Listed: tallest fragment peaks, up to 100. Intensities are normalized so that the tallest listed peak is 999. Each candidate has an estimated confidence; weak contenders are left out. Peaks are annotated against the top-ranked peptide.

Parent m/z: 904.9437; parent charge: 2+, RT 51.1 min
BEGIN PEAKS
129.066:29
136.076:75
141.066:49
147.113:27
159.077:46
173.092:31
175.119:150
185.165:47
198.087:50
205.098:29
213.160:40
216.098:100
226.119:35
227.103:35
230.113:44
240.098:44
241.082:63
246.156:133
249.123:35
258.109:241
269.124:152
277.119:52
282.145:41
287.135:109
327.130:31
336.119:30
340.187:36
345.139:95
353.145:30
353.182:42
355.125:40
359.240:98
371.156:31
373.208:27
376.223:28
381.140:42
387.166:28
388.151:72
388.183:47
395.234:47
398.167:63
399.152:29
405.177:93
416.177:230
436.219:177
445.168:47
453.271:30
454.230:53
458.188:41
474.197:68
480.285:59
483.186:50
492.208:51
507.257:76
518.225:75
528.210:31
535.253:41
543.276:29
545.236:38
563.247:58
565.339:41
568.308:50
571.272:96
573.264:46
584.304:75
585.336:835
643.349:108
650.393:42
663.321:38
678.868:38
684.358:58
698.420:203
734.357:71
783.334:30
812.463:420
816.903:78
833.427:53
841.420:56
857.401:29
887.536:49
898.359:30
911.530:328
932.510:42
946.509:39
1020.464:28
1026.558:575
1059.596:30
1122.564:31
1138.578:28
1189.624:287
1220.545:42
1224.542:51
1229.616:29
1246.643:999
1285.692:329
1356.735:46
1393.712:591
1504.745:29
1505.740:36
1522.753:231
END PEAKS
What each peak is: 136.076 [imm. Y], 141.066 [b2-H2O], 159.077 [b2], 175.119 [y1], 198.087 [int. SQ-H2O], 205.098 [int. FG], 216.098 [int. SQ], 227.103 [int. PE], 230.113 [int. QE-CO], 240.098 [int. QE-H2O], 246.156 [y2], 249.123 [int. EF-CO], 258.109 [int. QE], 269.124 [b3-H2O], 277.119 [int. EF], 287.135 [b3], 327.130 [int. SQE-H2O], 336.119 [int. GYD], 340.187 [int. LPE], 345.139 [int. SQE], 359.240 [y3], 387.166 [int. QEF-H2O], 388.183 [a4], 398.167 [b4-H2O], 399.152 [b4-NH3], 405.177 [int. QEF], 416.177 [b4], 453.271 [int. LPEI], 454.230 [int. NLPE], 483.186 [int. FGYD], 492.208 [int. SQEF], 535.253 [a5], 545.236 [b5-H2O], 563.247 [b5], 568.308 [y5-NH3], 585.336 [y5], 698.420 [y6], 783.334 [b7], 812.463 [y7], 816.903 [y14-H2O++], 898.359 [b8], 911.530 [y8], 1026.558 [y9], 1189.624 [y10], 1229.616 [y11-NH3], 1246.643 [y11], 1393.712 [y12], 1504.745 [y13-H2O], 1505.740 [y13-NH3], 1522.753 [y13]
Proposed peptide: ASQEFGYDVNLPEIAR, almost certain, 99%
Mods: none
Calculated monoisotopic mass: 1807.8741 Da
Intensity explained: 72%
Cleavages seen: 13 of 15

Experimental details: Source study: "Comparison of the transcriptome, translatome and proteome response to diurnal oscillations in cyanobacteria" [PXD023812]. The sample was obtained from Synechocystis sp. PCC 6803 substr. GT-I. Sample details: strain: PCC 6803 substrain GT-I; material: cells; medium: BG-11; setting: turbidostat photobioreactor, artificial day-night light regime, 7% CO2. The digestion used trypsin. Spectra from Q Exactive HF, fragmentation method HCD.